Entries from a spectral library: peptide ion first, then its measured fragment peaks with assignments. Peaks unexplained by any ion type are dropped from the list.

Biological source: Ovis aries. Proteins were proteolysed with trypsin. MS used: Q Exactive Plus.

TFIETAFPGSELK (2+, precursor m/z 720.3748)
102.055	79	immonium E
120.081	779	immonium F
129.102	547	y1-H2O
130.086	103	y1-NH3
147.113	195	y1
221.128	909	a2
249.123	647	b2
260.197	92	y2
371.158	169	int(PGSE)
476.267	55	y4
484.237	112	int(PGSEL)
612.334	53	y6-H2O
630.344	999	y6
759.396	49	y7-H2O
777.425	294	y7
848.446	119	y8
932.466	51	y9-NH3
949.496	220	y9
1060.536	101	y10-H2O
1078.541	219	y10
1191.615	127	y11
Posterior probability: 0.99

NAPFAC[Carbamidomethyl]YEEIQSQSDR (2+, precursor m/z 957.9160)
133.043	93	immonium C(cam)
136.075	313	immonium Y
158.092	262	a2
175.119	549	y1
283.140	236	b3
316.166	402	int(APF)
377.178	143	y3
476.197	214	int(PFAC[Carbamidomethyl])
505.237	118	y4
592.267	417	y5
720.326	548	y6
768.301	91	int(PFAC[Carbamidomethyl]YE)
833.416	412	y7
865.372	93	y14++
944.451	78	y8-H2O
962.451	586	y8
1073.484	80	y9-H2O
1091.496	665	y9
1254.558	947	y10
1396.588	94	y11-H2O
1397.574	164	y11-NH3
1414.593	920	y11
1485.628	999	y12
1632.700	373	y13
1729.750	328	y14
Posterior probability: 0.99

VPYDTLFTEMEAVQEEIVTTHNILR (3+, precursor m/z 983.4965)
215.139	75	int(TL)
228.134	152	int(VQ)
231.096	72	int(TE)
233.128	230	int(PY-CO)
258.108	188	int(QE)
261.090	146	int(EM)
261.122	104	int(PY)
288.203	117	y2
332.126	124	int(MEA)
357.178	100	int(VQE)
360.193	73	b3
362.136	105	int(TEM)
369.139	102	int(QEE-H2O)
372.124	71	int(EME-H2O)
376.150	463	int(PYD)
387.151	137	int(QEE)
390.133	91	int(EME)
475.217	105	b4
477.197	139	int(PYDT)
515.328	260	y4
558.249	75	b5-H2O
590.282	124	int(PYDTL)
652.387	383	y5
718.374	74	y12-NH3++
753.434	388	y6
854.483	999	y7
919.450	69	b8-H2O
953.552	927	y8
1048.494	130	b9-H2O
1066.635	387	y9
1195.685	595	y10
1197.553	159	b10
1306.698	139	y11-H2O
1324.723	698	y11
1326.607	126	b11
1397.623	347	b12
1434.772	178	y12-H2O
1452.779	876	y12
1496.692	142	b13
1551.849	326	y13
1622.886	232	y14
1751.929	137	y15
Posterior probability: 0.98